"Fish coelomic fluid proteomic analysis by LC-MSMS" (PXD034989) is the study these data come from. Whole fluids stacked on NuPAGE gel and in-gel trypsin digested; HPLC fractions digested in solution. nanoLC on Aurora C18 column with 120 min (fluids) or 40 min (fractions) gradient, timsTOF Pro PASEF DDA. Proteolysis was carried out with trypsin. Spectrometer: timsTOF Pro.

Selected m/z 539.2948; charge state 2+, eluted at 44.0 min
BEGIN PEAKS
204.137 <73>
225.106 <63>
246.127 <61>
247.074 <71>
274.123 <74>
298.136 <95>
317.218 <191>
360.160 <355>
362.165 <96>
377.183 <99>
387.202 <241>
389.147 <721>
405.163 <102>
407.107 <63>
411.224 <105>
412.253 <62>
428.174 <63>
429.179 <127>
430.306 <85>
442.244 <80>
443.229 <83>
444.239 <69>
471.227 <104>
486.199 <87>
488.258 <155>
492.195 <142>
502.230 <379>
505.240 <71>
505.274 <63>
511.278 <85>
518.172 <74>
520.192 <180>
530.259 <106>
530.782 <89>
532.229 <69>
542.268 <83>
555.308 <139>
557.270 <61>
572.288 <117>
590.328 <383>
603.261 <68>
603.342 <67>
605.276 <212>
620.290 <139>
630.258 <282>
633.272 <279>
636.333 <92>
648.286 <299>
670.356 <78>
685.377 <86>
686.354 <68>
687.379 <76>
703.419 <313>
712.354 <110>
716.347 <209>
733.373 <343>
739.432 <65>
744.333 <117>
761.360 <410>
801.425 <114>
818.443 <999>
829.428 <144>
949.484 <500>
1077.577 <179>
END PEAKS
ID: KMDLC[Carbamidomethyl]LLGK (confidence 0.99)
Mods: carbamidomethylation on C5
Backbone bonds with an ion: 7 of 8
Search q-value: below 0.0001
Source protein: Plasma retinol-binding protein II (rbp4, A0A8C9X4P9)
Residues: 171-179
Measured neutral mass: 1076.575 Da
Assigned peaks:
204.137 → y2
317.218 → y3
360.160 → int MDL
389.147 → int DLC[Carbamidomethyl]
430.306 → y4
471.227 → b4-NH3
488.258 → b4
502.230 → int DLC[Carbamidomethyl]L
520.192 → int MDLC[Carbamidomethyl]
530.782 → prec-NH3²⁺
590.328 → y5
620.290 → a5
648.286 → b5
703.419 → y6
733.373 → a6
744.333 → b6-NH3
761.360 → b6
801.425 → y7-NH3
818.443 → y7
949.484 → y8
1077.577 → prec